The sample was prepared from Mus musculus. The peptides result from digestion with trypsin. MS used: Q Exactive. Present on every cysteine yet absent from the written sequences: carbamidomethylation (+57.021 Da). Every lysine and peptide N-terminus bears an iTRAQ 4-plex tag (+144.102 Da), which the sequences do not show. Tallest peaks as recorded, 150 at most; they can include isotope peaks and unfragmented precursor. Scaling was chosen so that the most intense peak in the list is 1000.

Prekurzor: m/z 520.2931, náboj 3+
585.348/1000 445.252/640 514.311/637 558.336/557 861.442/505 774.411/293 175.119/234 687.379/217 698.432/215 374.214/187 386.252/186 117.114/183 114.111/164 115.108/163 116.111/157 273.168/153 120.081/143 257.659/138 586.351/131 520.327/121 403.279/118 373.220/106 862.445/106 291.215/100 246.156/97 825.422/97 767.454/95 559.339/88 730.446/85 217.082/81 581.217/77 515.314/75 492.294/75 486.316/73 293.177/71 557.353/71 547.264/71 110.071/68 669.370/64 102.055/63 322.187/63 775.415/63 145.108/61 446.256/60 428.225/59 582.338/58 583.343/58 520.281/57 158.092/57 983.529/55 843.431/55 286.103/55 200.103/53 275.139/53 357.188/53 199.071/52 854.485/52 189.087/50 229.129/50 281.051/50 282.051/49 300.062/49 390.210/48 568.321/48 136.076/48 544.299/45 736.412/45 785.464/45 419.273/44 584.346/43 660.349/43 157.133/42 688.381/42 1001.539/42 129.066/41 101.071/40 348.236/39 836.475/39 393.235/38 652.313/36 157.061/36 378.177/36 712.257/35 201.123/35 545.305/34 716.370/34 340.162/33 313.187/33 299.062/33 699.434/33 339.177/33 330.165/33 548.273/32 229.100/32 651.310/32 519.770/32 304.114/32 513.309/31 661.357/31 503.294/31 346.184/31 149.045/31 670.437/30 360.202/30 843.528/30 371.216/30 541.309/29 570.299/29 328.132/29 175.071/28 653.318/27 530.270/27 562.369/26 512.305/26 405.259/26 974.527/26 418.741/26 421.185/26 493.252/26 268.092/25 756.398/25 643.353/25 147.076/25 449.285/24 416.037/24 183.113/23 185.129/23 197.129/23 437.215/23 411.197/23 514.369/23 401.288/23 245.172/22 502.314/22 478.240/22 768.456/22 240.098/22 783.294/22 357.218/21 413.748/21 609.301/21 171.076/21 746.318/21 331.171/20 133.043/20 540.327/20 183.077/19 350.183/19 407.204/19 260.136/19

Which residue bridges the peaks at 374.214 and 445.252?
A residue mass of 71.037, that of alanine (A), matches the observed gap of 71.038.

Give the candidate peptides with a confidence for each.
QLQALSSELAQAR
Chance of being right: 99%

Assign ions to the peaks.
| m/z | ion |
|---|---|
| 175.12 | y1 +R |
| 246.16 | y2 +A |
| 374.21 | y3 +Q |
| 445.25 | y4 +A |
| 558.34 | y5 +L |
| 687.38 | y6 +E |
| 774.41 | y7 +S |
| 861.44 | y8 +S |
| 974.53 | y9 +L |
| 273.17 | b1 +Q |
| 386.25 | b2 +L |
| 514.31 | b3 +Q |
| 585.35 | b4 +A |
| 698.43 | b5 +L |
| 785.46 | b6 +S |
| 1001.54 | b8 +SE |
| 158.09 | y1-NH3 |
| 229.13 | y2-NH3 |
| 357.19 | y3-NH3 |
| 428.23 | y4-NH3 |
| 541.31 | y5-NH3 |
| 669.37 | y6-H2O |
| 756.40 | y7-H2O |
| 843.43 | y8-H2O |
| 568.32 | b4-NH3 |
| 767.45 | b6-H2O |
| 854.49 | b7-H2O |
| 983.53 | b8-H2O |
| 245.17 | a1 |
| 486.32 | a3 |
| 557.35 | a4 |
| 670.44 | a5 |
| 147.08 | internal SS-CO |
| 157.06 | internal SS-H2O |
| 157.13 | internal AL-CO |
| 175.07 | internal SS |
| 183.11 | internal LS-H2O |
| 185.13 | internal AL |
| 189.09 | internal SE-CO |
| 199.07 | internal SE-H2O |
| 200.10 | internal QA |
| 201.12 | internal LS |
| 217.08 | internal SE |
| 286.10 | internal SSE-H2O |
| 304.11 | internal SSE |
| 313.19 | internal LQA |
| 330.17 | internal SEL |
| 101.07 | immonium Q |
| 102.06 | immonium E |
| 145.11 | cleaved tag |
| 114.11 | reporter |
| 115.11 | reporter |
| 116.11 | reporter |
| 117.11 | reporter |
| 446.26 | y4 isotope |
| 515.31 | b3 isotope |
| 559.34 | y5 isotope |
| 586.35 | b4 isotope |
| 688.38 | y6 isotope |
| 699.43 | b5 isotope |
| 768.46 | b6-H2O isotope |
| 775.42 | y7 isotope |
| 862.45 | y8 isotope |

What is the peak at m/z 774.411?
At m/z 774.411: y7, corresponding to the last 7 residues (SELAQAR), charge 1+.

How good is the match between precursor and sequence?
Calculation gives m/z 520.2938, hence an error of -1.4 ppm.

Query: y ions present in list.
y1, y2, y3, y4, y5, y6, y7, y8 and y9.